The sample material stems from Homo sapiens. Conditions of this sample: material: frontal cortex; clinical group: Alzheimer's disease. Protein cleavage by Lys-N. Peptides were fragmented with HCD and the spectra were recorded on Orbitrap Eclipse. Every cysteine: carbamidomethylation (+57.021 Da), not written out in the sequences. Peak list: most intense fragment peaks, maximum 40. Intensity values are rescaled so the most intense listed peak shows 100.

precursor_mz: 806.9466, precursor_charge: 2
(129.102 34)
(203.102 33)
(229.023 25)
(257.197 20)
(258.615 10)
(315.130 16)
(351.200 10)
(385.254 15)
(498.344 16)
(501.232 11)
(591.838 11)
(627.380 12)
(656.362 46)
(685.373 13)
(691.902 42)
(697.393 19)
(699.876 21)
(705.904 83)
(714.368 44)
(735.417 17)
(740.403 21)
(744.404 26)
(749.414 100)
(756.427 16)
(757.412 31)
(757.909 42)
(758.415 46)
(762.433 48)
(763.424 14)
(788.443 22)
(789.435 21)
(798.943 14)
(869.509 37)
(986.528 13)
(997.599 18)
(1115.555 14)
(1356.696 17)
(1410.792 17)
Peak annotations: 203.102 y2, 1115.555 y10, 1356.696 y12, 257.197 b2, 385.254 b3, 498.344 b4, 627.380 b5, 756.427 b6, 869.509 b7, 997.599 b8, 591.838 b10^2, 656.362 b11^2, 1410.792 b12, 705.904 b12^2, 749.414 b13^2, 697.393 b12-NH3^2, 740.403 b13-H2O^2, 315.130 internal GQE
Proposed peptide: KKQIEELKGQEVSP
Match probability: 0.99
Modified residues: none | Chemical formula: C70H121N19O24 | Monoisotopic mass: 1611.8832 Da | Error: -2.8 ppm | Intensity explained: 50% | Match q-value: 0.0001 | Source protein: Ubiquitin carboxyl-terminal hydrolase isozyme L1 (UCHL1, P09936) | Protein's organism: Homo sapiens | Order not fixed by the main ion series: G9-Q10